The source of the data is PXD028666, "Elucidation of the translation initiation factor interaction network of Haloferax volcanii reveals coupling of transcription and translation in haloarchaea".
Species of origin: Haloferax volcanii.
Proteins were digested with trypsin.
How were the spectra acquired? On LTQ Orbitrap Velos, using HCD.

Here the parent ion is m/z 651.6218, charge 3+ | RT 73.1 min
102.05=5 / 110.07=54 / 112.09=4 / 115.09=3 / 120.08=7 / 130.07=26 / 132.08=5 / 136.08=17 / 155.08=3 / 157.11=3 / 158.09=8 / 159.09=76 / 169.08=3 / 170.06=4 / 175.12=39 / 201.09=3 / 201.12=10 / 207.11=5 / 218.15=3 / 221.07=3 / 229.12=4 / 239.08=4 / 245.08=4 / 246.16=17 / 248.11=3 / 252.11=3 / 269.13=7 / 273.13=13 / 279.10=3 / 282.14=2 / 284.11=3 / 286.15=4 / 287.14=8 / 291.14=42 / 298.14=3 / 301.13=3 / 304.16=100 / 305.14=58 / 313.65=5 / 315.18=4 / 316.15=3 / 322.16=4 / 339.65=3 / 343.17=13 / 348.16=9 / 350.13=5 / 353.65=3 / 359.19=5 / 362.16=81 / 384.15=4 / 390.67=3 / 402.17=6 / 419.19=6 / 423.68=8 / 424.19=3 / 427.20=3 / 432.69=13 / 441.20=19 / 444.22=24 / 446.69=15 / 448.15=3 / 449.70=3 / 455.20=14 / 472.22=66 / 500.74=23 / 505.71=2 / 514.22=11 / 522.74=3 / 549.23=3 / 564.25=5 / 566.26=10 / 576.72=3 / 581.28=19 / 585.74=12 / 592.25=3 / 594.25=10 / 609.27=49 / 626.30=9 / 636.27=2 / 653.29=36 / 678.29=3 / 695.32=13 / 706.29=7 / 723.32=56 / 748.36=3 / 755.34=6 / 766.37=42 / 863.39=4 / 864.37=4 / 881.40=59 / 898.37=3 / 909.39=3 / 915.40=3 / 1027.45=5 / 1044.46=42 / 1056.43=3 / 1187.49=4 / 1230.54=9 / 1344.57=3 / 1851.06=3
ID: RGEEHNWYDLSFDER
Assignment confidence: 99%
Could also be: none close
PTMs: none; Chemical formula: C85H117N25O29; Calculated mass: 1951.8449 Da; Error: -0.7 ppm; Share of listed intensity explained: 81%; Precursor neutral mass: 1951.844 Da
Peak labels: 102.05 [immonium E]; 110.07 [immonium H]; 112.09 [immonium R-NH3]; 120.08 [immonium F]; 136.08 [immonium Y]; 157.11 [y(1)-H2O]; 158.09 [y(1)-NH3]; 159.09 [immonium W]; 175.12 [y(1)]; 201.12 [internal-LS]; 229.12 [internal-DL]; 245.08 [internal-DE]; 252.11 [internal-HN]; 273.13 [internal-NW-CO]; 279.10 [internal-YD]; 286.15 [y(2)-H2O]; 287.14 [y(2)-NH3]; 298.14 [internal-DLS-H2O]; 301.13 [internal-NW]; 304.16 [y(2)]; 305.14 [b(5)²⁺]; 315.18 [a(3)]; 316.15 [internal-DLS]; 343.17 [b(3)]; 350.13 [internal-SFD]; 353.65 [b(6)-NH3²⁺]; 362.16 [b(6)²⁺]; 402.17 [y(3)-NH3]; 419.19 [y(3)]; 432.69 [y(7)-NH3²⁺]; 441.20 [y(7)²⁺]; 444.22 [a(4)]; 446.69 [b(7)-NH3²⁺]; 455.20 [b(7)²⁺]; 472.22 [b(4)]; 514.22 [y(8)-NH3²⁺]; 522.74 [y(8)²⁺]; 549.23 [y(4)-NH3]; 566.26 [y(4)]; 581.28 [a(5)]; 585.74 [b(9)-NH3²⁺]; 592.25 [b(5)-NH3]; 594.25 [b(9)²⁺]; 609.27 [b(5)]; 636.27 [y(5)-NH3]; 653.29 [y(5)]; 695.32 [a(6)]; 706.29 [b(6)-NH3]; 723.32 [b(6)]; 748.36 [y(6)-H2O]; 766.37 [y(6)]; 863.39 [y(7)-H2O]; 864.37 [y(7)-NH3]; 881.40 [y(7)]; 1044.46 [y(8)]; 1187.49 [b(9)]; 1230.54 [y(9)]